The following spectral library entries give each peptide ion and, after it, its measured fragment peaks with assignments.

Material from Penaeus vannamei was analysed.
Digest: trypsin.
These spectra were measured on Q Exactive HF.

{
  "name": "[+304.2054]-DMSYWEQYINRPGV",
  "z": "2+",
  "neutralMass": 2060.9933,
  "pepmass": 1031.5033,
  "peakList": {"136.076": [18.2, "Imm-Y"],"141.093": 10.5,"143.099": 10.8,"145.099": 15.8,"147.110": 9.1,"159.091": [9.5, "Imm-W"],"163.111": 7.8,"201.182": 35.1,"203.184": 10.8,"219.192": 20.7,"221.194": 9.0,"253.079": 17.2,"272.160": [17.9, "y3"],"305.208": 12.1,"323.212": 8.1,"418.291": 19.1,"420.237": [100.0, "b1"],"434.249": 9.2,"451.314": 10.0,"542.306": [10.9, "y5"],"551.278": [18.3, "b2"],"567.306": 50.1,"620.305": [11.5, "b3-18"],"638.310": [20.1, "b3"],"680.391": 33.0,"773.382": [10.0, "a4"],"801.372": [15.6, "b4"],"818.451": [10.1, "y7"],"895.928": [8.6, "b11^2"],"946.513": [16.5, "y8"],"987.449": [8.7, "b5"],"1075.554": [12.3, "y9"],"1116.495": [10.0, "b6"],"1244.557": [10.1, "b7"],"1261.630": [18.9, "y10"],"1424.694": [11.5, "y11"],"1511.737": [13.0, "y12"],"1642.766": [20.5, "y13"],"1757.803": 23.6,"1919.905": 9.1}
}
Confidence: 0.99

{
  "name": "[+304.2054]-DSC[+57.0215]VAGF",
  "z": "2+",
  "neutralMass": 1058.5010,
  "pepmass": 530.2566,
  "peakList": {"110.071": 100.0,"130.065": 17.7,"136.076": 84.9,"143.099": 37.3,"145.100": 63.4,"153.108": 33.9,"156.077": 17.4,"157.096": 24.6,"158.081": 27.4,"159.091": 37.9,"160.087": 39.9,"161.110": 21.0,"163.097": 18.2,"163.111": 60.0,"166.086": [99.3, "y1"],"172.124": 28.1,"175.119": 70.1,"177.102": 29.8,"201.182": 92.6,"219.192": 66.1,"223.107": [56.2, "y2"],"243.134": 18.0,"271.176": 24.0,"288.202": 95.3,"302.113": 77.8,"305.209": [40.6, "whole tag"],"314.112": 25.8,"328.161": 18.4,"342.108": 22.7,"359.134": 53.8,"418.293": 20.1,"420.237": [33.3, "b1"],"427.317": 24.6,"451.315": 56.5,"491.289": 41.6,"576.290": 36.9,"586.293": 98.0,"588.382": 18.8,"667.299": [64.5, "b3"],"766.367": [28.0, "b4"]}
}
Confidence: 0.95

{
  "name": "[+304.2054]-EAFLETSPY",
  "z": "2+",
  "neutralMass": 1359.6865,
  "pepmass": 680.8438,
  "peakList": {"102.055": [8.7, "Imm-E"],"110.071": 18.1,"136.076": [12.4, "Imm-Y"],"141.093": 9.5,"143.101": 6.9,"145.099": 10.0,"147.110": 10.7,"157.096": 7.3,"159.091": 10.8,"160.087": 8.7,"175.119": 9.4,"187.108": 17.7,"201.182": 21.9,"203.183": 10.8,"219.193": 18.5,"221.194": 14.1,"249.123": 11.5,"253.079": 31.4,"277.118": 13.7,"279.133": [100.0, "y2"],"305.208": 12.3,"395.228": 9.4,"418.295": 9.7,"420.234": 10.4,"434.253": [13.2, "b1"],"451.315": 26.8,"452.251": 15.8,"505.290": [14.0, "b2"],"537.302": 10.0,"564.398": 8.2,"598.386": 6.7,"624.368": [7.3, "a3"],"652.360": [26.7, "b3"],"707.345": 12.7,"765.440": [12.0, "b4"],"820.429": 6.6,"838.415": 12.0,"861.455": 6.6,"894.489": [12.2, "b5"],"934.473": 12.3}
}
Confidence: 0.99

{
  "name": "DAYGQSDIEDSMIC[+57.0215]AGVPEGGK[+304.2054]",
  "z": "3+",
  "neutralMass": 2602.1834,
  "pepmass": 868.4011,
  "peakList": {"104.053": [7.1, "Imm-M"],"110.072": 3.4,"133.043": [10.7, "Imm-C(cam)"],"136.075": [21.3, "Imm-Y"],"141.093": 8.5,"147.110": 7.3,"159.104": 3.2,"199.108": [13.1, "PE-28 internal"],"203.184": 9.8,"204.079": [2.9, "C[+57.0215]A-28 internal"],"221.194": 11.8,"223.199": 3.2,"227.103": [12.6, "PE internal"],"232.074": [10.9, "C[+57.0215]A internal"],"284.125": [3.4, "PEG internal"],"289.096": [24.0, "C[+57.0215]AG internal"],"305.208": 5.9,"349.150": [3.6, "YGQ internal"],"350.134": [4.7, "b3"],"360.169": 3.3,"396.228": [41.4, "y5^2"],"407.155": [3.3, "b4"],"418.294": 3.0,"451.312": [7.9, "y1"],"508.331": [6.8, "y2"],"553.253": 3.2,"565.355": [31.3, "y3"],"571.263": 5.7,"622.247": [3.3, "b6"],"694.397": [12.2, "y4"],"737.269": [3.3, "b7"],"773.436": [3.2, "y5-18"],"790.451": 4.8,"791.450": [100.0, "y5"],"850.354": [4.6, "b8"],"851.369": 3.1,"947.546": [5.3, "y7"],"979.392": [3.1, "b9"],"1163.448": [4.1, "b11-18"],"1181.457": [5.5, "b11"]}
}
Confidence: 0.99

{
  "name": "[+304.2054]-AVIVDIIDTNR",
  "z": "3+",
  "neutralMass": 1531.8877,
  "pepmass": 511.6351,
  "peakList": {"136.075": 6.6,"143.099": 6.1,"145.099": 9.4,"158.081": 14.4,"160.087": 15.9,"163.097": 7.4,"175.119": [18.6, "y1"],"185.165": [6.4, "VI-28 internal"],"198.075": 6.1,"201.123": [12.0, "DI-28 internal"],"201.183": 9.6,"213.160": [13.4, "VI internal"],"215.102": [7.6, "VD internal"],"219.192": 10.9,"229.081": 6.4,"229.116": [8.6, "DI internal"],"253.078": 7.5,"272.133": [6.0, "y2-17"],"305.208": 11.4,"310.139": 12.2,"328.148": 13.6,"328.186": [6.1, "IVD internal"],"376.246": [60.2, "b1"],"390.209": [45.9, "y3"],"418.295": 10.4,"447.321": [9.8, "a2"],"451.314": 12.9,"452.266": 6.0,"474.316": 6.0,"475.315": [100.0, "b2"],"493.252": 34.2,"505.236": [43.1, "y4"],"588.399": [53.4, "b3"],"595.370": 6.3,"618.320": [44.3, "y5"],"676.378": 12.5,"731.403": [17.9, "y6"],"802.496": [34.9, "b5"],"846.430": [29.8, "y7"],"945.498": [11.1, "y8"]}
}
Confidence: 0.99